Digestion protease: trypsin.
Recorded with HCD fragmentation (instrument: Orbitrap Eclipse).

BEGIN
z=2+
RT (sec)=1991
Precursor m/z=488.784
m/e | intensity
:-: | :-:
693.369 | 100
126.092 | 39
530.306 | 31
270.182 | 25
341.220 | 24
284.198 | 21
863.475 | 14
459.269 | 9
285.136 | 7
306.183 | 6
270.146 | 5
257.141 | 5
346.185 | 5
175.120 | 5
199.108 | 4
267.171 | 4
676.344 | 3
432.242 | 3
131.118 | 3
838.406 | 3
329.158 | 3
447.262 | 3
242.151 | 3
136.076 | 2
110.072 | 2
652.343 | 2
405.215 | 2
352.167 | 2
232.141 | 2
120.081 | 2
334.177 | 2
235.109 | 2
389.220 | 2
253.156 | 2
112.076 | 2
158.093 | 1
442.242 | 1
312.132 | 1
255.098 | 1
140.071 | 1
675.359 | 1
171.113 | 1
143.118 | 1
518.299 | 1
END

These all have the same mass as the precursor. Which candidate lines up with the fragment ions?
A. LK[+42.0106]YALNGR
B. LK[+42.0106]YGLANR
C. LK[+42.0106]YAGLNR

A

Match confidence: confident, 99%
Annotated peaks:
175.120 → y1
232.141 → y2
346.185 → y3
459.269 → y4
530.306 → y5
693.369 → y6
863.475 → y7
432.242 → y7^2
284.198 → b2
447.262 → b3
518.299 → b4
158.093 → y1-NH3
329.158 → y3-NH3
442.242 → y4-NH3
257.141 → y5-NH3^2
676.344 → y6-NH3
267.171 → b2-NH3
235.109 → int. YA
306.183 → int. K[+42.0106]Y-CO
334.177 → int. K[+42.0106]Y
405.215 → int. K[+42.0106]YA
126.092 → immonium K(ac)-NH3
136.076 → immonium Y
143.118 → immonium K(ac)